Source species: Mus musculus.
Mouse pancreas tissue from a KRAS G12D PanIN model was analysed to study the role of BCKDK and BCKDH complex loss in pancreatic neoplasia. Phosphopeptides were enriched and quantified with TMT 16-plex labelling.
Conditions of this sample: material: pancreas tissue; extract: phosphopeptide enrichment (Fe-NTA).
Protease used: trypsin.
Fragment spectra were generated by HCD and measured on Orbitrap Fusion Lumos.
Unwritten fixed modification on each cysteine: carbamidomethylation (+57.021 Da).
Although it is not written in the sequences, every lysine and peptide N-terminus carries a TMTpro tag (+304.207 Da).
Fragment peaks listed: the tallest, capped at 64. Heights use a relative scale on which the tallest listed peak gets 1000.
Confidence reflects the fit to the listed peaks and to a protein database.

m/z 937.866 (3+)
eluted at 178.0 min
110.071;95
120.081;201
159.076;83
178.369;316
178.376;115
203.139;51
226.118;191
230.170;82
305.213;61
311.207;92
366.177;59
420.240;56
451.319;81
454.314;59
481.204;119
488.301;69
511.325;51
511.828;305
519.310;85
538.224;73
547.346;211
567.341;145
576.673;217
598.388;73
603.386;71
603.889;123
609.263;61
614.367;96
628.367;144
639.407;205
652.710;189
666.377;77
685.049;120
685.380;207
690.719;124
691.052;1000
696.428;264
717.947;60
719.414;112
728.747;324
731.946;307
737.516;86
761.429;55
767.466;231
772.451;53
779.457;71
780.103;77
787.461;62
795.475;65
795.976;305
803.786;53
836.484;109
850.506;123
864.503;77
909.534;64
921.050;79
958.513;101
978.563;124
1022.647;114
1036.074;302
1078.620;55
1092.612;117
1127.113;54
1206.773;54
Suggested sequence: KVADALANAAGHLDDLPGALSAL
Confidence: 0.99
Calculated mass: 2810.5787 Da | Matched intensity: 43% | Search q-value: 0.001 | Precursor neutral mass: 2810.576 Da | Peptide ends: one end was not made by the enzyme | Order taken from the database: V2-A3, P17-S21, A22-L23
Annotated peaks:
immonium H	110.071
y2	203.139
internal PGA	226.118
whole tag	305.213
internal HLD	366.177
b3++	454.314
internal HLDD	481.204
b4++	511.828
b5++	547.346
b6++	603.889
y7	628.367
b7++	639.407
b8++	696.428
b9++	731.946
b1	737.516
b10++	767.466
b11-NH3++	787.461
b11++	795.976
b12++	864.503
b13++	921.050
b14++	978.563
b4	1022.647
b15++	1036.074
b16++	1092.612
b6	1206.773